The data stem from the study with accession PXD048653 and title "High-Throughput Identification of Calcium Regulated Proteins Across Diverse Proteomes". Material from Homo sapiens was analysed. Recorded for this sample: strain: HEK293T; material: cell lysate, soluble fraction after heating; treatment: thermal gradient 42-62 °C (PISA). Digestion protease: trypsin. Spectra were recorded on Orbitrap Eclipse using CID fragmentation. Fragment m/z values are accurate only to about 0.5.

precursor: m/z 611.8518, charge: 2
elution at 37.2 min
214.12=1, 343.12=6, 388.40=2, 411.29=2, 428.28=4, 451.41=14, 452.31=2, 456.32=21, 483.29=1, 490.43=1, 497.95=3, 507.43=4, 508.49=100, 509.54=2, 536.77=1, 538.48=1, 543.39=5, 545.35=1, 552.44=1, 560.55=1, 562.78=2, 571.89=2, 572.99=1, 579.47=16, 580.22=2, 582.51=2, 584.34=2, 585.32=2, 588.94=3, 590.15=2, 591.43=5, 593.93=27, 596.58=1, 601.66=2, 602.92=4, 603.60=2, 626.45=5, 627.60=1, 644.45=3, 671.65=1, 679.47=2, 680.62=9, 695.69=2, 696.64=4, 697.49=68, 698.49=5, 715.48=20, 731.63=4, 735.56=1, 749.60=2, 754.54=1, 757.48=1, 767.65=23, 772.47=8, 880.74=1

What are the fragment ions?
451.41	y1 +K(tmtpro)
508.49	y2 +G
579.47	y3 +A
680.62	y4 +T
767.65	y5 +S
497.95	y7^2+ +NI
343.12	b3 +(ac)-SVN
456.32	b4 +I
543.39	b5 +S
644.45	b6 +T
715.48	b7 +A
772.47	b8 +G
626.45	b6-H2O
697.49	b7-H2O
428.28	a4
602.92	precursor-H2O^2+
452.31	y1 isotope
509.54	y2 isotope
627.60	b6-H2O isotope

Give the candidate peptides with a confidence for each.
{"(ac)-SVNISTAGK(tmtpro)": "very strong"}

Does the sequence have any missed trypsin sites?
None.

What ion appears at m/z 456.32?
Peak at m/z 456.32, assigned b4: the first 4 residues (SVNI), charge 1+.